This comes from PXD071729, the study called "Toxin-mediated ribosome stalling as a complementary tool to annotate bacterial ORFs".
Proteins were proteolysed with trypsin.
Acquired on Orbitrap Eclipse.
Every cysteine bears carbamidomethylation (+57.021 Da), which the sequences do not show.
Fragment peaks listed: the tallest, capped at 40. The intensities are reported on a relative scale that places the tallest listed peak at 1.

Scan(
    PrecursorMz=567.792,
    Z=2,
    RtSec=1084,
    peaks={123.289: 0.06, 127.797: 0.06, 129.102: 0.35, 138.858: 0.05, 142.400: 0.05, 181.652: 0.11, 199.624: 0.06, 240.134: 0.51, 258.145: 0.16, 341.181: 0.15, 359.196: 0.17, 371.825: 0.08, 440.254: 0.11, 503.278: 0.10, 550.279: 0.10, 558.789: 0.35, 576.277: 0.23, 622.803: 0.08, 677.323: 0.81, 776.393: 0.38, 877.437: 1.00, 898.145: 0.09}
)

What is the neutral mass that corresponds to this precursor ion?
The m/z less the proton mass (1.00728), all multiplied by 2, is 1133.569 Da.

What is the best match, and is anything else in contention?
EKTVTSEANR
Confidence in the match: 99%

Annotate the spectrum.
576.277 (y5) | 677.323 (y6) | 776.393 (y7) | 877.437 (y8) | 503.278 (y9^2+) | 258.145 (b2) | 359.196 (b3) | 240.134 (b2-H2O) | 341.181 (b3-H2O) | 440.254 (b4-H2O) | 558.789 (p-H2O^2+)

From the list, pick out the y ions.
y5, y6, y7, y8 and y9.

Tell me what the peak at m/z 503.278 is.
Assignment for m/z 503.278: y9^2+, i.e. the last 9 residues (KTVTSEANR), charge 2+.